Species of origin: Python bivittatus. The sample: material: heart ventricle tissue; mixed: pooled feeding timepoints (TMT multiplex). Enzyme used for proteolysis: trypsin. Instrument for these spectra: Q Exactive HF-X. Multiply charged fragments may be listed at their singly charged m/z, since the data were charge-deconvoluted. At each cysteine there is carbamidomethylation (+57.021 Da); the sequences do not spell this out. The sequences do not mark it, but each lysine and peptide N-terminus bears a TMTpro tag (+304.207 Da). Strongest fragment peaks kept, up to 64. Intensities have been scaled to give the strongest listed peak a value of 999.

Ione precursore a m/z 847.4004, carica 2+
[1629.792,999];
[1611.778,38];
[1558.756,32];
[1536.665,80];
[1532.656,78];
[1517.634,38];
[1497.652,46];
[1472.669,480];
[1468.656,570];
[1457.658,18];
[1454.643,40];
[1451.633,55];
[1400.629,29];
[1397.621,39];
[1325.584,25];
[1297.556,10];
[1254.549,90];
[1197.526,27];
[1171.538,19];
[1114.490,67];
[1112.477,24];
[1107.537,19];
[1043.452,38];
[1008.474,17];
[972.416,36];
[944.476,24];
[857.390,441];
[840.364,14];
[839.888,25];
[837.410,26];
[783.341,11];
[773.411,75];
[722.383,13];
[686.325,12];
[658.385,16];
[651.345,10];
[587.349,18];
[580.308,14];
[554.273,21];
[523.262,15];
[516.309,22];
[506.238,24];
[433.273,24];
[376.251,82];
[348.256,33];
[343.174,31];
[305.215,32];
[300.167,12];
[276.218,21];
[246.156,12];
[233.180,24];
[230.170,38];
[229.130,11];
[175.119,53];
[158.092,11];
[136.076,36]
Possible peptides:
#1 AGM[+15.9949]AADGNYYNAR: 0.99
Mods: oxidation on M3 | Calculated monoisotopic mass: 1692.7851 Da | Explained intensity: 33% | Protein match: D-glutamate cyclase, mitochondrial (DGLUCY, A0A9F2RD87) | Position in protein: 396-408 | Taxon: Python bivittatus | Measured neutral mass: 1692.786 Da | Order not fixed by the main ion series: G7-N8, Y10-N11
Peak assignments:
857.390: y7
1254.549: y12-CH4SO
376.251: b1
773.411: b6-CH4SO
1114.490: y10
175.119: y1
1043.452: y9
136.076: immonium Y
972.416: y8
348.256: a1
305.215: intact tag
343.174: y3-NH3
1197.526: y11-CH4SO
837.410: b6
944.476: b8-CH4SO
506.238: y4-NH3
433.273: b2
516.309: b3-CH4SO
1171.538: b9
1107.537: b9-CH4SO
587.349: b4-CH4SO
1008.474: b8
658.385: b5-CH4SO
523.262: y4
840.364: y7-NH3
580.308: b3
722.383: b5
686.325: y5
246.156: y2
229.130: y2-NH3
158.092: y1-NH3
783.341: y6-NH3
651.345: b4